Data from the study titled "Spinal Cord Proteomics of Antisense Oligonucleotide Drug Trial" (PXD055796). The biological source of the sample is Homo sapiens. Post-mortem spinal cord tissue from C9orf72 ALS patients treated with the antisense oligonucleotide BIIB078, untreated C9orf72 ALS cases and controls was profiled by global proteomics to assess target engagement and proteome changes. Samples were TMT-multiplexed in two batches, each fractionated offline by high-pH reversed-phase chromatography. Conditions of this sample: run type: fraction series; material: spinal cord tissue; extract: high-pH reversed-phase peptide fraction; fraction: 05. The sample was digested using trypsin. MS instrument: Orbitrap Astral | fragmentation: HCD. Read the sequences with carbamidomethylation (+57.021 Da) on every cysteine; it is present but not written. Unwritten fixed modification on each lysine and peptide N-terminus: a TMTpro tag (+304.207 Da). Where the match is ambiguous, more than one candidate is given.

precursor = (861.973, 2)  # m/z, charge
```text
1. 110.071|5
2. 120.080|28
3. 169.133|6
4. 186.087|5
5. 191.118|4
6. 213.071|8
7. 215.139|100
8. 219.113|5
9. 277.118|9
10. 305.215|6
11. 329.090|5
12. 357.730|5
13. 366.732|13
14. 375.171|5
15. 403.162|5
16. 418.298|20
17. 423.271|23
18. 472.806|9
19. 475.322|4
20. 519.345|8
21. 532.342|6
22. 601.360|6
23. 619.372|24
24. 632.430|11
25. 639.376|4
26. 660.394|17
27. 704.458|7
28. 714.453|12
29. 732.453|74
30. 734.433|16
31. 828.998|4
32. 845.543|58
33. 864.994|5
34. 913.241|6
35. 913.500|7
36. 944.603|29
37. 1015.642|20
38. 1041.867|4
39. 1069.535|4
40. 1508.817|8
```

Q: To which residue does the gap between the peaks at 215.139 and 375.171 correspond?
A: gap=160.032; residue=cysteine (C) with carbamidomethylation; residue mass=160.031

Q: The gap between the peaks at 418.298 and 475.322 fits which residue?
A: Gap 57.024: glycine (G), residue mass 57.021.

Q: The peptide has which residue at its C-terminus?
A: Valine, i.e. V.

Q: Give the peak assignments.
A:
215.139: y2
375.171: y3
418.298: b1
475.322: b2
532.342: b3
619.372: b4
732.453: b5
845.543: b6
944.603: b7
1015.642: b8
1508.817: b12
601.360: b4-H2O
714.453: b5-H2O
704.458: a5
191.118: internal-AF-CO
219.113: internal-AF
277.118: internal-FE
120.080: F immonium
305.215: whole tag

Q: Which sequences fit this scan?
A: LGGSLIVAFEGCPV
Reliability: 99%

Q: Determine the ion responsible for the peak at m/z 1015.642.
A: The peak at m/z 1015.642 is the ion b8, which here means the first 8 residues (LGGSLIVA), charge 1+.

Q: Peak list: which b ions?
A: b1, b2, b3, b4, b5, b6, b7, b8 and b12.